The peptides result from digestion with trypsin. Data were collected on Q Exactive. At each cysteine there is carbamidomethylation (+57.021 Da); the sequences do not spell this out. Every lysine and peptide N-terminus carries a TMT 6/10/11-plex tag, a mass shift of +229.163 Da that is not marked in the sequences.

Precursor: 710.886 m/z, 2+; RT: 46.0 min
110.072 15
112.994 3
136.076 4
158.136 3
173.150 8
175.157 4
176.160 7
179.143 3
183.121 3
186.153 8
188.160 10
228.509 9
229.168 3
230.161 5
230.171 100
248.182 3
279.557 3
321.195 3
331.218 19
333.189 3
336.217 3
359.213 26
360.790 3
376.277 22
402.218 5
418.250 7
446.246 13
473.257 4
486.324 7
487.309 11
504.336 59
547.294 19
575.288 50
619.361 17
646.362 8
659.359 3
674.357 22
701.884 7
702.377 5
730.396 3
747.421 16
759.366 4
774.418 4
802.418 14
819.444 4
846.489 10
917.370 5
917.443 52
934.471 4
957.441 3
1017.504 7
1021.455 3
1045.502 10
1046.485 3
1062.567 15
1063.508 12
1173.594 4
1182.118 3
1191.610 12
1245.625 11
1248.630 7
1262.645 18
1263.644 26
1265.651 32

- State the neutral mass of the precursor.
  Using (m/z − 1.00728) × 2, the mass is 1419.757 Da.

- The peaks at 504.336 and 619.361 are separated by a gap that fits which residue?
  The spacing comes out at 115.025. That corresponds to aspartate (D), residue mass 115.027.

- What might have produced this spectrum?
  ESEVQDQK
Estimated confidence: near certain, 99%

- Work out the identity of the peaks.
  cleaved tag (230.171), a1+ (331.218), b1+ (359.213), y1+ (376.277), a2+ (418.250), b2+ (446.246), y2-H2O+ (486.324), y2-NH3+ (487.309), y2+ (504.336), a3+ (547.294), b3+ (575.288), y3+ (619.361), a4+ (646.362), b4+ (674.357), precursor-H2O++ (701.884), precursor-NH3++ (702.377), y4-NH3+ (730.396), y4+ (747.421), a5+ (774.418), b5+ (802.418), y5+ (846.489), b6+ (917.443), a7+ (1017.504), b7+ (1045.502), y7+ (1062.567)

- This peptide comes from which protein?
  Acid phosphatase PHO12 (PHO12, P38693), residues 323 to 330 (not unique: other genes encoding it, 1).